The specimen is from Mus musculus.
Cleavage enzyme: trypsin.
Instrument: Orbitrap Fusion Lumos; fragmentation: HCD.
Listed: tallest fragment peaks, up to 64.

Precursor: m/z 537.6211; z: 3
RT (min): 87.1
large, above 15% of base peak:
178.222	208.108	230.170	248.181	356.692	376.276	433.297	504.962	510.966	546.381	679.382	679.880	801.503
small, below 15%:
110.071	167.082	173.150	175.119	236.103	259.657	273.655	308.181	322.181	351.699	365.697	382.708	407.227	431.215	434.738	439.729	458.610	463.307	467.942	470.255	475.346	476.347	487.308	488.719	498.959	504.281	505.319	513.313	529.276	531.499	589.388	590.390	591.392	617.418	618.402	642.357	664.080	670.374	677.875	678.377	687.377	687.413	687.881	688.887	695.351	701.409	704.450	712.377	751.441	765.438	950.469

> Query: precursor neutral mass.
By the relation M = (m/z − 1.00728) × 3, M is 1609.841 Da.

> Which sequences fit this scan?
(+229.16)-C(+57.02)RPS(+79.97)PSALGK(+229.16)
Estimated probability: 99%
Alternative assignments: -

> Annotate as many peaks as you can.
230.17 -> intact tag | 273.66 -> b2++ | 322.18 -> b3++ | 356.69 -> b4-H3PO4++ | 376.28 -> y1 | 433.30 -> y2 | 488.72 -> b6-H2O++ | 504.96 -> precursor-H3PO4+++ | 529.28 -> b2-NH3 | 546.38 -> y3 | 617.42 -> y4 | 704.45 -> y5 | 712.38 -> b4-H3PO4 | 801.50 -> y6

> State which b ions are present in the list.
b2 and b3.

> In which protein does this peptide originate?
1-phosphatidylinositol 4,5-bisphosphate phosphodiesterase beta-3 (Plcb3, P51432), residues 1006 to 1015.

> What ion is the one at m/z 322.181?
m/z 322.181, ion b3++, the first 3 residues (CRP), charge 2+.

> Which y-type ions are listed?
y1, y2, y3, y4, y5 and y6.